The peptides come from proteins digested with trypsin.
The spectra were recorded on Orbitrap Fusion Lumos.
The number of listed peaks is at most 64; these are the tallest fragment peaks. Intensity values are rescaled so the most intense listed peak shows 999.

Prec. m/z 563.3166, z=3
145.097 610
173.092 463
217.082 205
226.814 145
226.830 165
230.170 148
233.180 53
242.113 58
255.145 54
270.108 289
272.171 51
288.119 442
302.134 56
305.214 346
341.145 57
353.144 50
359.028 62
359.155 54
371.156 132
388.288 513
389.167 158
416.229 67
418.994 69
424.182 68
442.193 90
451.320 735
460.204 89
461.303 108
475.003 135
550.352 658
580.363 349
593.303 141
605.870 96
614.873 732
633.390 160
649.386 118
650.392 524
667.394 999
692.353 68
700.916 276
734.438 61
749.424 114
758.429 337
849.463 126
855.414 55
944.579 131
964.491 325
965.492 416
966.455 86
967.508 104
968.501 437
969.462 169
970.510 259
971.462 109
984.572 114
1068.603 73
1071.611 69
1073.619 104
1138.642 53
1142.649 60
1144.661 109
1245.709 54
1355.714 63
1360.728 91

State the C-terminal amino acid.
Residue: lysine (K).

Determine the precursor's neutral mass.
Subtract 1.00728 from the m/z and multiply the result by 3: 1686.928 Da.

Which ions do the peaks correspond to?
451.320 [y1], 580.363 [y2], 667.394 [y3], 550.352 [y4²⁺], 614.873 [y5²⁺], 650.392 [y6²⁺], 700.916 [y7²⁺], 758.429 [y8²⁺], 173.092 [b2], 288.119 [b3], 389.167 [b4], 460.204 [b5], 649.386 [y3-H2O], 605.870 [y5-H2O²⁺], 749.424 [y8-H2O²⁺], 270.108 [b3-H2O], 371.156 [b4-H2O], 442.193 [b5-H2O], 145.097 [a2], 217.082 [int(DT)], 302.134 [int(TAE)], 359.155 [int(ADTA)], 633.390 [int(AEK[TMTpro])], 734.438 [int(TAEK[TMTpro])], 305.214 [tag ion]

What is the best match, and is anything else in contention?
TADTAEK[TMTpro]SEK[TMTpro] [very strong]